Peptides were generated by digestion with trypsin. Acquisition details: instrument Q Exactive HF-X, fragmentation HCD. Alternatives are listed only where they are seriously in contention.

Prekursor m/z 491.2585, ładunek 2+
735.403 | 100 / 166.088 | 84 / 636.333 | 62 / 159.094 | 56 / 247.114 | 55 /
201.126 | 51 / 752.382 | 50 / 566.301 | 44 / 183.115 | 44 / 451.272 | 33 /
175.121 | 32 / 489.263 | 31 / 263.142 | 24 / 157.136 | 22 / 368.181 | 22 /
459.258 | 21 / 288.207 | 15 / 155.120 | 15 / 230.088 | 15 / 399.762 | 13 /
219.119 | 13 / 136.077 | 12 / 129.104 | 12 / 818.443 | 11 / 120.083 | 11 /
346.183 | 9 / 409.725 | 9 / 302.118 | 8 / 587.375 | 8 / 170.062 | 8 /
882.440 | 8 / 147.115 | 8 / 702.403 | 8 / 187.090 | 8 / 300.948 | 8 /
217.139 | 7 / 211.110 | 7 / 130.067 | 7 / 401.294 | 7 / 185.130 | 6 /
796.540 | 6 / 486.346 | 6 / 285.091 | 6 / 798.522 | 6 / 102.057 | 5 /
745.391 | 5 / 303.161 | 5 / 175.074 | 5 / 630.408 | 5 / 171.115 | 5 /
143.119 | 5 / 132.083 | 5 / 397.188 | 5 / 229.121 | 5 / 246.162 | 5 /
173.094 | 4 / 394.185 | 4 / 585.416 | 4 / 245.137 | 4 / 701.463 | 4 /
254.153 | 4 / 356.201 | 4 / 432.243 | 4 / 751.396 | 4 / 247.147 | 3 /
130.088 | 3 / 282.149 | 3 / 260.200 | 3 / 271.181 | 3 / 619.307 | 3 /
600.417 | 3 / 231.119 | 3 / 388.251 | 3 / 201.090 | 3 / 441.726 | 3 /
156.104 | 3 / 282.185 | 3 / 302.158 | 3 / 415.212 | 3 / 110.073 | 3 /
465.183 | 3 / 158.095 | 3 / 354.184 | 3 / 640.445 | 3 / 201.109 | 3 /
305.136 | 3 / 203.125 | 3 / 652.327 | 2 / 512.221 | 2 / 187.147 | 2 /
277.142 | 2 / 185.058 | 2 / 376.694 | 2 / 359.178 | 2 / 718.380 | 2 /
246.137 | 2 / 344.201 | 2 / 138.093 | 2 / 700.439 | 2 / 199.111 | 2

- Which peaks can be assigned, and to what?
  175.121 (y1), 246.162 (y2), 432.243 (y3), 489.263 (y4), 245.137 (y4^2), 636.333 (y5), 735.403 (y6), 882.440 (y7), 441.726 (y7^2), 247.114 (b2), 346.183 (b3), 158.095 (y1-17), 415.212 (y3-17), 619.307 (y5-17), 718.380 (y6-17), 818.443 (y7-64), 409.725 (y7-64^2), 183.115 (b2-64), 282.185 (b3-64), 219.119 (a2), 459.258 (prec-64^2), 394.185 (internal M[+15.9949]VF), 120.083 (imm F), 159.094 (imm W)

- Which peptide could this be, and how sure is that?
  VM[+15.9949]VFGWAR (prob. 99%)

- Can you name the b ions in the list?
  b2 and b3.

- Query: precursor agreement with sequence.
  Against the calculated m/z of 491.2524, the error is +12.5 ppm.

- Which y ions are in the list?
  y1, y2, y3, y4, y5, y6 and y7.

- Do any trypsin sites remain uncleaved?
  No site was missed.